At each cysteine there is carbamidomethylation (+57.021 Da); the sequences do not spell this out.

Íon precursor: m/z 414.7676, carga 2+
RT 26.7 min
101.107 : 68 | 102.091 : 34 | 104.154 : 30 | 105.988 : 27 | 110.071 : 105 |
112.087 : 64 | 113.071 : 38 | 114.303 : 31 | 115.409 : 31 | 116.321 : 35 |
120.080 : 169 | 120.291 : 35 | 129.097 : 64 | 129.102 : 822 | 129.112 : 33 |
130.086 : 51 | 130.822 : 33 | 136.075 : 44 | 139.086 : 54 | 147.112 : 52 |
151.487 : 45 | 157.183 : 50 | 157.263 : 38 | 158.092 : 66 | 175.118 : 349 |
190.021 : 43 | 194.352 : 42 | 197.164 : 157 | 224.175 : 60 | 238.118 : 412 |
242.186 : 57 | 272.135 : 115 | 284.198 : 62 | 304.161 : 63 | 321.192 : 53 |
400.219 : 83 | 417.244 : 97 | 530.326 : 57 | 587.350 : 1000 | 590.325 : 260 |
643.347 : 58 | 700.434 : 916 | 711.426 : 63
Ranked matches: {"KLGILER": "highly likely", "KIGLIER": "less likely"}
Leucine and isoleucine cannot be told apart here.
PTMs: none
Formula: C37H69N11O10
Calculated mass: 827.5229 Da
Mass error: -2.7 ppm
Share of listed intensity explained: 50%
Neutral mass: 827.521 Da
Identified fragments, assuming the first:
| m/z | ion |
|---|---|
| 101.107 | a1 |
| 112.087 | immonium R-NH3 |
| 129.112 | immonium R |
| 158.092 | y1-NH3 |
| 175.118 | y1 |
| 224.175 | b2-H2O |
| 242.186 | b2 |
| 284.198 | internal-LGI |
| 304.161 | y2 |
| 400.219 | y3-NH3 |
| 417.244 | y3 |
| 530.326 | y4 |
| 587.350 | y5 |
| 700.434 | y6 |

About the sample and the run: Derived from Flavobacterium johnsoniae UW101. The sample: strain: UW101; extract: SDS-PAGE gel bands, trypsin digest. Enzyme: trypsin. Note that the instrument was Orbitrap Fusion Lumos.